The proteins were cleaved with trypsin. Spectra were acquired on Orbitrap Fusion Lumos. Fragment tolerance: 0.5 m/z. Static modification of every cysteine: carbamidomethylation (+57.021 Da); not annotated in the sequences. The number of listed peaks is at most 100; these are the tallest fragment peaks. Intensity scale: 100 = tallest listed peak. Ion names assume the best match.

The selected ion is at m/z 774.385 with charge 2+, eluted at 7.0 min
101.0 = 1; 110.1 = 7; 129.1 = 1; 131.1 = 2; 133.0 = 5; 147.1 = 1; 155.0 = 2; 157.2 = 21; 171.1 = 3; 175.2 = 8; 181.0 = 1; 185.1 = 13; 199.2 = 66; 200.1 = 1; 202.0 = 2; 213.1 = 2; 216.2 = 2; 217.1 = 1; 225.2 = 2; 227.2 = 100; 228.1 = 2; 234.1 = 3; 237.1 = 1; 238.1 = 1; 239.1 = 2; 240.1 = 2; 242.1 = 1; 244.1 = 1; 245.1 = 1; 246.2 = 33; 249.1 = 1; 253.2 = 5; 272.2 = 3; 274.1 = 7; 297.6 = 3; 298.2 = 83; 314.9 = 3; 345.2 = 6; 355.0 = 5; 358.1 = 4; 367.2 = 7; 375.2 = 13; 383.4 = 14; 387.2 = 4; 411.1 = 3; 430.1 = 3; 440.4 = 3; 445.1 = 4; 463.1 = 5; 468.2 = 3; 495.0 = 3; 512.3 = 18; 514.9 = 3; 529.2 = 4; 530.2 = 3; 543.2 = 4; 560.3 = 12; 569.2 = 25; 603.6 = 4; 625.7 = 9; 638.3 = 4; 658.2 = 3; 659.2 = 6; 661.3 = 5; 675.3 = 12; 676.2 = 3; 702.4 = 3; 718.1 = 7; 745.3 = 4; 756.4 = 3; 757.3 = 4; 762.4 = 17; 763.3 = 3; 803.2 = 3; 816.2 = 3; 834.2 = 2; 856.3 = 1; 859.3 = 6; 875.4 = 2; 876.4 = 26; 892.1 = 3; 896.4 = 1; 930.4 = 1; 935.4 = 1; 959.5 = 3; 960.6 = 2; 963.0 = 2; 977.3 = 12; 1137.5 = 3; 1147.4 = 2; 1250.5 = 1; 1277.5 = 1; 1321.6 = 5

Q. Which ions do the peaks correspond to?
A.
110.1 imm(H)
157.2 y1-H2O
175.2 y1
199.2 a2
227.2 b2
246.2 y2
298.2 b3
358.1 y3-NH3
375.2 y3
383.4 a4
512.3 y4
560.3 y9-H2O 2+
569.2 y9 2+
625.7 y10 2+
661.3 y11 2+
675.3 y5
676.2 y5 M+1
745.3 y6-NH3
762.4 y6
763.3 y6 M+1
859.3 y7-NH3
876.4 y7
959.5 y8-H2O
960.6 y8-H2O M+1
977.3 y8
1137.5 y9
1321.6 y11

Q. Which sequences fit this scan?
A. ILAICTNSYHEAR
Assignment confidence: high, 99%

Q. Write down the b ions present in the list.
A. b2 and b3.